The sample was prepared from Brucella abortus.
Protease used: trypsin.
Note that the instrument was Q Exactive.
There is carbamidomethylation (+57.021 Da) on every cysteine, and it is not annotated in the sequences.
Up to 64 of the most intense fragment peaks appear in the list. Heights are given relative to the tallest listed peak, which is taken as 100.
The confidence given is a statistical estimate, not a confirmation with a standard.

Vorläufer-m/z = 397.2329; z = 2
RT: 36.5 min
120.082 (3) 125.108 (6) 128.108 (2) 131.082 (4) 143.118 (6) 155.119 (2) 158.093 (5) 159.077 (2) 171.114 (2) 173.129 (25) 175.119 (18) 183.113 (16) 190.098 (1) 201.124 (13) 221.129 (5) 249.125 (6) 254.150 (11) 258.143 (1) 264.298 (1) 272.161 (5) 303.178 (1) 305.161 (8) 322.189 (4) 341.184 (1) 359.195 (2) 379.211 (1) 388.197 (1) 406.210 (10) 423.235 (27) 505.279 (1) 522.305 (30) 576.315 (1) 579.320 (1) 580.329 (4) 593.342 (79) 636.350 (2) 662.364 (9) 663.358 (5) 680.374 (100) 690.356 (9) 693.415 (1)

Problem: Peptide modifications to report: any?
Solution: Nope.

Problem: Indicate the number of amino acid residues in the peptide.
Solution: 7 amino acid residues.

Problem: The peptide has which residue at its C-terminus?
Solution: R, arginine.

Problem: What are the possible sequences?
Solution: LSAVTFR (99%)

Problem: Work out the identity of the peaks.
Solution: 175.119 y1 | 322.189 y2 | 423.235 y3 | 522.305 y4 | 593.342 y5 | 680.374 y6 | 201.124 b2 | 272.161 b3 | 158.093 y1-NH3 | 305.161 y2-NH3 | 406.210 y3-NH3 | 505.279 y4-NH3 | 576.315 y5-NH3 | 662.364 y6-H2O | 183.113 b2-H2O | 254.150 b3-H2O | 173.129 a2 | 131.082 internal SA-CO | 143.118 internal AV-CO | 159.077 internal SA | 171.114 internal AV | 221.129 internal TF-CO | 249.125 internal TF | 258.143 internal SAV | 359.195 internal SAVT | 120.082 imm. F

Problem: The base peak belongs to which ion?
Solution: m/z: 680.374 | Ion: y6 | Description: the last 6 residues (SAVTFR), charge 1+

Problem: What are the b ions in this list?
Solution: b2 and b3.